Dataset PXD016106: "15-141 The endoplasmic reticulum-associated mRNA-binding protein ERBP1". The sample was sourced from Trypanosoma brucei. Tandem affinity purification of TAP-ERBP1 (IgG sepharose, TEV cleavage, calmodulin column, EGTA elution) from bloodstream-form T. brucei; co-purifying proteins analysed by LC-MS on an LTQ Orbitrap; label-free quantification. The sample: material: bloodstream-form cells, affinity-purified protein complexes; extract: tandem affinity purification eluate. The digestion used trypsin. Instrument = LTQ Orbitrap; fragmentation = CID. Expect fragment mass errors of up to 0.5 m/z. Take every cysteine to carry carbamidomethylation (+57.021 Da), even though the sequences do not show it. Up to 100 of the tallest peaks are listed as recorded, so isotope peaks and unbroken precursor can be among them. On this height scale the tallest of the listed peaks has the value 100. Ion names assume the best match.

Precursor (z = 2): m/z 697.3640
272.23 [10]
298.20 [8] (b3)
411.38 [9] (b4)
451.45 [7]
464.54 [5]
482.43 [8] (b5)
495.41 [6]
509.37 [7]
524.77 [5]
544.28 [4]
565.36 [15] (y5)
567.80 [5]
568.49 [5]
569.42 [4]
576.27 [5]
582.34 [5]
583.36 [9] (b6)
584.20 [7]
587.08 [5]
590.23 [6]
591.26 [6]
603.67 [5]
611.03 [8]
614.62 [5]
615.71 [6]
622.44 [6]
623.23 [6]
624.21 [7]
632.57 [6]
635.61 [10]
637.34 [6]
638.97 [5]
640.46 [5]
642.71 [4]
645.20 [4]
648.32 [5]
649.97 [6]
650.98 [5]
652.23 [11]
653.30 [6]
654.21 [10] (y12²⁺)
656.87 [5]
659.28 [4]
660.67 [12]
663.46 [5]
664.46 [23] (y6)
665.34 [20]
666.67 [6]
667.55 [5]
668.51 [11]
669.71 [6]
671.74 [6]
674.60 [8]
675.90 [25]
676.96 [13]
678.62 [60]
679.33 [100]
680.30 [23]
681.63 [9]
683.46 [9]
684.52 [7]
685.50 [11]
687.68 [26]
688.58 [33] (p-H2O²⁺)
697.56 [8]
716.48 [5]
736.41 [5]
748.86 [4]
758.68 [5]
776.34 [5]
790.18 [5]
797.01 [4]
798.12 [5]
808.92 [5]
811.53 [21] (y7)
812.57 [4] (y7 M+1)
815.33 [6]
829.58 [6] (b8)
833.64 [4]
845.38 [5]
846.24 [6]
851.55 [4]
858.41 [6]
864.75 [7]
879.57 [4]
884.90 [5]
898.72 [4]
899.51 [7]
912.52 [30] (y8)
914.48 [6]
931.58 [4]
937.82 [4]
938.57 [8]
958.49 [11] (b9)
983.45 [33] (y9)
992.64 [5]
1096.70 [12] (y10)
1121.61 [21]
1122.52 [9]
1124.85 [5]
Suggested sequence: SPLLATFVEDSSK
Estimated confidence: 99%
Competing matches: none close
Molecular formula: C62H100N14O22
Monoisotopic mass: 1392.7137 Da
Error: -0.2 ppm
Explained intensity: 24%
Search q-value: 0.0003
Source protein: Coatomer subunit beta (Q9NFU6)
Position in protein: 636-648